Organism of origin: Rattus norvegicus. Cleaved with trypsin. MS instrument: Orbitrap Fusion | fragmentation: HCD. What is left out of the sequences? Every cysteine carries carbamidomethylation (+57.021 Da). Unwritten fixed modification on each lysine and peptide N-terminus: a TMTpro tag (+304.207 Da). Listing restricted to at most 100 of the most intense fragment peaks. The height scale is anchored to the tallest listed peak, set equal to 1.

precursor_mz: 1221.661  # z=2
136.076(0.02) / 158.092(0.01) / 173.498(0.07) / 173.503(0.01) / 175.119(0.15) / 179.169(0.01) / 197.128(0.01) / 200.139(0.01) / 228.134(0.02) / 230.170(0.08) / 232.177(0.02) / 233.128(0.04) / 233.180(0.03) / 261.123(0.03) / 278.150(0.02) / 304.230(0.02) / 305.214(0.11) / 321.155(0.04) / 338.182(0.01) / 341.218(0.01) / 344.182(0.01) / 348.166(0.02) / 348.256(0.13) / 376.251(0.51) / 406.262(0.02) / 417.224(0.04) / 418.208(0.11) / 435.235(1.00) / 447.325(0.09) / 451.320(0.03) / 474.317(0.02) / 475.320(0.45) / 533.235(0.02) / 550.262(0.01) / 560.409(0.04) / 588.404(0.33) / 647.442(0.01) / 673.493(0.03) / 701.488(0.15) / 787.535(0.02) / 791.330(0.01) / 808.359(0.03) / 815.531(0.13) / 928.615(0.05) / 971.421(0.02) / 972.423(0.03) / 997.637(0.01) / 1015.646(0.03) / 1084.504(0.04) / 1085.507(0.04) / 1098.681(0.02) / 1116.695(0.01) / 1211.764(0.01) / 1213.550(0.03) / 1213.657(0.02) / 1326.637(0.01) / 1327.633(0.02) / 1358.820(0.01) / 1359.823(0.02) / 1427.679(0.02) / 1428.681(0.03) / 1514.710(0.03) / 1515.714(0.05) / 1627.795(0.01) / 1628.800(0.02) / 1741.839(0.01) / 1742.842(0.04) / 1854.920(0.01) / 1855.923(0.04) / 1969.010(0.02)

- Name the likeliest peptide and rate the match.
  AVLLNLSTIELYGSNDPYR, very high, 99%

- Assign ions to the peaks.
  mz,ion
136.08,Y immonium
158.09,y1-NH3
175.12,y1
200.14,internal LN-CO
228.13,internal LN
233.13,internal PY-CO
261.12,internal PY
305.21,tag ion
321.16,y2-NH3
338.18,y2
341.22,internal LLN
344.18,internal TIE
348.26,a1
376.25,b1
417.22,y3-H2O
418.21,y3-NH3
435.24,y3
447.33,a2
475.32,b2
533.24,y4-NH3
550.26,y4
560.41,a3
588.40,b3
673.49,a4
701.49,b4
787.54,a5
791.33,y7-NH3
808.36,y7
815.53,b5
928.62,b6
971.42,y8
997.64,b7-H2O
1015.65,b7
1084.50,y9
1085.51,y9 13C
1098.68,b8-H2O
1116.70,b8
1211.76,b9-H2O
1213.55,y10
1326.64,y11
1327.63,y11 13C
1358.82,b10
1427.68,y12
1514.71,y13
1515.71,y13 13C
1627.80,y14
1628.80,y14 13C
1741.84,y15
1854.92,y16